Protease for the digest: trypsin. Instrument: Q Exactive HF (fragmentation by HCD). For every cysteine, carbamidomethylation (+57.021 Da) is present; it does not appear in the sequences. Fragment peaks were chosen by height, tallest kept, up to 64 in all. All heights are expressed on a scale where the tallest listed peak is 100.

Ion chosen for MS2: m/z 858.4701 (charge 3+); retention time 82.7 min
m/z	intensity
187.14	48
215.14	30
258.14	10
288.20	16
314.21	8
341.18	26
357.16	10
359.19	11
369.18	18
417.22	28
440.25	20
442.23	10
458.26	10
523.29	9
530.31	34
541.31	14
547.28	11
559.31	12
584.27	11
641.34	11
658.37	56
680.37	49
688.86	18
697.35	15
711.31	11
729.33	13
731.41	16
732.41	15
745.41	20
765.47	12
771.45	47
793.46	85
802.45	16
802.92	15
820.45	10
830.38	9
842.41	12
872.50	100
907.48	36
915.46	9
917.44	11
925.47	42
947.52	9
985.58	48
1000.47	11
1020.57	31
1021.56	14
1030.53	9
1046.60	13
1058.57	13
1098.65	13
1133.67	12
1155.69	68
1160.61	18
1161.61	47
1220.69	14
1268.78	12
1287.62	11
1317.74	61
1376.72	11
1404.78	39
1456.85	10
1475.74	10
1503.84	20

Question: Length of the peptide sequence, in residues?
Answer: It contains 24 residues.

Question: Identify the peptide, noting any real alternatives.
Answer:
1. TGVTVTPMQTTSTIGLLTLQLNQR 99%

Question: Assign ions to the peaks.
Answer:
m/z 872.50: y7
m/z 1155.69: y10
m/z 658.37: y5
m/z 985.58: y8
m/z 771.45: y6
m/z 530.31: y4
m/z 417.22: y3
m/z 341.18: b4-H2O
m/z 440.25: b5-H2O
m/z 1098.65: y9
m/z 1058.57: y19++
m/z 1268.78: y11
m/z 559.31: b6
m/z 359.19: b4
m/z 1287.62: b13-H2O
m/z 641.34: y5-NH3
m/z 458.26: b5
m/z 357.16: PMQ internal
m/z 1475.74: b15
m/z 258.14: b3
m/z 1456.85: y13
m/z 915.46: b9

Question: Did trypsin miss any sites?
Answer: No, none.